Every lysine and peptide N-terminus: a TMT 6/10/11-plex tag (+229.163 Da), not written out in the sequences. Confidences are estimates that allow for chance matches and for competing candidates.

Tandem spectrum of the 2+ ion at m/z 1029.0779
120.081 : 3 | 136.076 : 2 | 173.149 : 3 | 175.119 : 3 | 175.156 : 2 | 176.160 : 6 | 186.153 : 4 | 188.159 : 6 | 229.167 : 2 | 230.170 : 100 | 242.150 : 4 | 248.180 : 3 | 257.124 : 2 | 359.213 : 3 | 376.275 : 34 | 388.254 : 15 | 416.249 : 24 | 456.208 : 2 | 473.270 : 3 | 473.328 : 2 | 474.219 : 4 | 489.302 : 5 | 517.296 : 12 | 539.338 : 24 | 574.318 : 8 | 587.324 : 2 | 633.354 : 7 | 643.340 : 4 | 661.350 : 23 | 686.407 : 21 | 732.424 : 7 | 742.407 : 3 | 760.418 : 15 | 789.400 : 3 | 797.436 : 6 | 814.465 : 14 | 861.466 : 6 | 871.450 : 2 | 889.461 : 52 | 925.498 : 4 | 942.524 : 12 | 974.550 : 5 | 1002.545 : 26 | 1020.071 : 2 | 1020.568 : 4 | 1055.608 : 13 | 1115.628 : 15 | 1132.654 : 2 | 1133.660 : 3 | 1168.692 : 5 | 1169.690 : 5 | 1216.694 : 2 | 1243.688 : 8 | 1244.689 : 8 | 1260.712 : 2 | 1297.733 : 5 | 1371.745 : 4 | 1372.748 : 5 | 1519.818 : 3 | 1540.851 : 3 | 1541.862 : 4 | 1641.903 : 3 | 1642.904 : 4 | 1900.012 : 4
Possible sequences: {"WTGSVEILQQFYK": "99%"}
Modifications: only the fixed ones | Molecular formula: C92[13C]8H151N19[15N]2O25 | Monoisotopic mass: 2056.1399 Da | Precursor neutral mass: 2056.141 Da
Ions assigned:
120.081 : 3 F immonium | 136.076 : 2 Y immonium | 173.149 : 3 unassigned | 175.119 : 3 unassigned | 175.156 : 2 unassigned | 176.160 : 6 unassigned | 186.153 : 4 unassigned | 188.159 : 6 unassigned | 229.167 : 2 unassigned | 230.170 : 100 whole tag | 242.150 : 4 internal LQ | 248.180 : 3 unassigned | 257.124 : 2 internal QQ | 359.213 : 3 unassigned | 376.275 : 34 y1 | 388.254 : 15 a1 | 416.249 : 24 b1 | 456.208 : 2 unassigned | 473.270 : 3 unassigned | 473.328 : 2 unassigned | 474.219 : 4 unassigned | 489.302 : 5 a2 | 517.296 : 12 b2 | 539.338 : 24 y2 | 574.318 : 8 b3 | 587.324 : 2 unassigned | 633.354 : 7 a4 | 643.340 : 4 b4-18 | 661.350 : 23 b4 | 686.407 : 21 y3 | 732.424 : 7 a5 | 742.407 : 3 unassigned | 760.418 : 15 b5 | 789.400 : 3 unassigned | 797.436 : 6 y4-17 | 814.465 : 14 y4 | 861.466 : 6 a6 | 871.450 : 2 b6-18 | 889.461 : 52 b6 | 925.498 : 4 y5-17 | 942.524 : 12 y5 | 974.550 : 5 a7 | 1002.545 : 26 b7 | 1020.071 : 2 prec-18(2+) | 1020.568 : 4 prec-17(2+) | 1055.608 : 13 y6 | 1115.628 : 15 b8 | 1132.654 : 2 unassigned | 1133.660 : 3 unassigned | 1168.692 : 5 y7 | 1169.690 : 5 y7 M+1 | 1216.694 : 2 unassigned | 1243.688 : 8 b9 | 1244.689 : 8 b9 M+1 | 1260.712 : 2 unassigned | 1297.733 : 5 y8 | 1371.745 : 4 b10 | 1372.748 : 5 b10 M+1 | 1519.818 : 3 unassigned | 1540.851 : 3 y11 | 1541.862 : 4 y11 M+1 | 1641.903 : 3 y12 | 1642.904 : 4 y12 M+1 | 1900.012 : 4 unassigned

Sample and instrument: The material is from Drosophila melanogaster. Recorded for this sample: run type: fraction series; strain: w1118; material: thorax (skeletal muscle), male; mixed conditions: age 1 week and 8 weeks; fraction: 12. Enzyme used for proteolysis: trypsin. Spectra were acquired by HCD fragmentation; the instrument was Orbitrap Fusion.